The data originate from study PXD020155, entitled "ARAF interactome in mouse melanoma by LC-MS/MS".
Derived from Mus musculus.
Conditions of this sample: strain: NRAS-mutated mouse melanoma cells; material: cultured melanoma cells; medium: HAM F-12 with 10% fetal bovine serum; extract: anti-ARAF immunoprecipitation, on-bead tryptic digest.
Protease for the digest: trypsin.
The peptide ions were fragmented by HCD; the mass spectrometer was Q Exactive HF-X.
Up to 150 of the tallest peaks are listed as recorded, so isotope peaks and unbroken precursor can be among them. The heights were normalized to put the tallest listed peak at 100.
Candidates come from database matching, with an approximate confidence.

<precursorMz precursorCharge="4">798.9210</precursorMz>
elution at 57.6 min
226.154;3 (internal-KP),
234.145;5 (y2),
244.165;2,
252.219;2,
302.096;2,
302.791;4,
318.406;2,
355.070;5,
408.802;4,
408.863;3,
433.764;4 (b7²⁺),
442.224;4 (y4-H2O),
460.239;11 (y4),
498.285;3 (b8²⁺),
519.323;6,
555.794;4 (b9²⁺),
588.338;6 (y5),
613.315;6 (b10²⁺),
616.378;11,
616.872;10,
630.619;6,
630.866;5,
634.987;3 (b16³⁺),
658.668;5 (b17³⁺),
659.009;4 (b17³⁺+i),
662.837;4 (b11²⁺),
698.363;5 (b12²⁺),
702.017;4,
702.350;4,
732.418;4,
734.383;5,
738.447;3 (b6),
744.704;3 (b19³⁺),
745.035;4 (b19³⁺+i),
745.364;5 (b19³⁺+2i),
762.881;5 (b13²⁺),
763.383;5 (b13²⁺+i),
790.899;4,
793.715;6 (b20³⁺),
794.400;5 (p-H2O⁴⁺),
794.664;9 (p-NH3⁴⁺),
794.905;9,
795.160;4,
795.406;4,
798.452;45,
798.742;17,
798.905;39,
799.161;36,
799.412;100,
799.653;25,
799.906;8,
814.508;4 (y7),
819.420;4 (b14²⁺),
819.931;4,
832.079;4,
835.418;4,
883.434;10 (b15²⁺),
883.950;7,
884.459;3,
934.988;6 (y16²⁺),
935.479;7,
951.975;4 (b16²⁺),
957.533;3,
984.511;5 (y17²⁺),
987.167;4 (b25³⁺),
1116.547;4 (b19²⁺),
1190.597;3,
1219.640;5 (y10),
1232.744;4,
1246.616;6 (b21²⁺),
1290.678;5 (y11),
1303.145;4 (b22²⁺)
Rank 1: KDRKPLQEDDVAEIQHAEEFLIKPESK [99%]
Formula: C140H226N38O47
Monoisotopic mass: 3191.6463 Da
Matched intensity: 29%
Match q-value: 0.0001
From protein: H/ACA ribonucleoprotein complex subunit DKC1 (Dkc1, Q9ESX5)
Protein positions: 17-43
Residues whose order the peaks leave open: K1-L6, P24-E25, S26-K27